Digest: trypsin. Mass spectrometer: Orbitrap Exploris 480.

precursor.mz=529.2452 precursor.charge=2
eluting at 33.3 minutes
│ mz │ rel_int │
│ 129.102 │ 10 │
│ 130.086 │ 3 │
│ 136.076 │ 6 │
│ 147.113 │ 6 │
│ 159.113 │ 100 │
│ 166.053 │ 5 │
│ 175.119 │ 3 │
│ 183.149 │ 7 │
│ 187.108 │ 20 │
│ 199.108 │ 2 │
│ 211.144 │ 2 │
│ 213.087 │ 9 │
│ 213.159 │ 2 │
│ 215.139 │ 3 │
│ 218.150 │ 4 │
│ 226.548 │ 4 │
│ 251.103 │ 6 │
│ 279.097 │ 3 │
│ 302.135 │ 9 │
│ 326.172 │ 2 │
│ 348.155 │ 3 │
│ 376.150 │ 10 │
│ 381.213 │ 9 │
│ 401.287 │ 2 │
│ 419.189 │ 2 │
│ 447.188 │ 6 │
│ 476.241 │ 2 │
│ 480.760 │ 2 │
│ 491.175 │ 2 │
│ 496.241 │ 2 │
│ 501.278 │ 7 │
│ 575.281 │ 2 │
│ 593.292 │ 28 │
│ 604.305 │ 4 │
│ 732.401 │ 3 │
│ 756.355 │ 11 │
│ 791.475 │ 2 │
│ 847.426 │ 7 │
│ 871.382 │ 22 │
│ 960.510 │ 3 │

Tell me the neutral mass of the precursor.
The neutral mass is 1056.476 Da, from (m/z − 1.00728) × 2.

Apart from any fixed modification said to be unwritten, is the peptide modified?
No modification to report.

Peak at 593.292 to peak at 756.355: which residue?
The interval measures 163.063 and matches tyrosine (Y), residue mass 163.063.

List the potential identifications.
SVDYPDYAK
Assignment confidence: very high, 99%
Next best: nothing close

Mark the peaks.
  129.102 y1-H2O
  130.086 y1-NH3
  136.076 Imm-Y
  147.113 y1
  159.113 a2
  187.108 b2
  213.087 int. PD
  218.150 y2
  251.103 int. DY-CO
  279.097 int. DY
  302.135 b3
  376.150 int. DYP
  381.213 y3
  447.188 b4-H2O
  491.175 int. DYPD
  496.241 y4
  575.281 y5-H2O
  593.292 y5
  756.355 y6
  871.382 y7

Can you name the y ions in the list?
y1, y2, y3, y4, y5, y6 and y7.